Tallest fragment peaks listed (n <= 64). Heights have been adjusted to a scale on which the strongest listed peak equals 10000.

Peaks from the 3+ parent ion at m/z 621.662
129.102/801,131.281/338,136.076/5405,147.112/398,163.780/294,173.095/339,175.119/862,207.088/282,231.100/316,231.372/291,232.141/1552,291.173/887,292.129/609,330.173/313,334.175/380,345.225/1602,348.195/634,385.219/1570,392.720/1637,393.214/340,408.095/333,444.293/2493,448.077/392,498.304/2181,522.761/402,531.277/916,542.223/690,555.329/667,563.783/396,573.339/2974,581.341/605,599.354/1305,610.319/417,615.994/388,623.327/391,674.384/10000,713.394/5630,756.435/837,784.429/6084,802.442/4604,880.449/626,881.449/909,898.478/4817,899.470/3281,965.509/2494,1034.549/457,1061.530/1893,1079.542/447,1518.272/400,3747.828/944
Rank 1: RLDITNANYQTEVLGR [firm]
Modified residues: none
Chemical formula: C79H131N25O27
Theoretical neutral mass: 1861.9646 Da
Share of listed intensity explained: 85%
Source protein: TonB-linked outer membrane protein, SusC/RagA family (SAMN05444388_101374, A0A1M5GE35)
Protein's organism: Flavobacterium johnsoniae
Precursor neutral mass: 1861.964 Da
Stretches of unproven order: R1-D3
Explained peaks: immonium Y 136.08, y1 175.12, internal-TE 231.10, y2 232.14, b5-H2O^2 291.17, internal-YQ 292.13, y3 345.23, b6-H2O^2 348.20, b3 385.22, b7^2 392.72, y7-NH3^2 393.21, y4 444.29, b4 498.30, b9-NH3^2 522.76, b9^2 531.28, y5-H2O 555.33, y5 573.34, b5-H2O 581.34, b5 599.35, precursor-NH3^3 615.99, y6 674.38, b6 713.39, a7 756.44, b7 784.43, y7 802.44, b8-NH3 881.45, b8 898.48, y8 965.51, b9 1061.53, y9 1079.54

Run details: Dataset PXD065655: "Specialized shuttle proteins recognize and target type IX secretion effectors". Organism of origin: Flavobacterium johnsoniae. The sample: strain: CJ1827 (streptomycin-resistant derivative of ATCC 17061); material: cell lysate; medium: Casitone Yeast Extract (CYE); extract: anti-GFP co-immunoprecipitation after DSSO cross-linking. The digest was prepared with trypsin. For these measurements the instrument was Q Exactive Plus. The peak lists were processed by MaxQuant, which moves fragments of known charge to their 1+ m/z.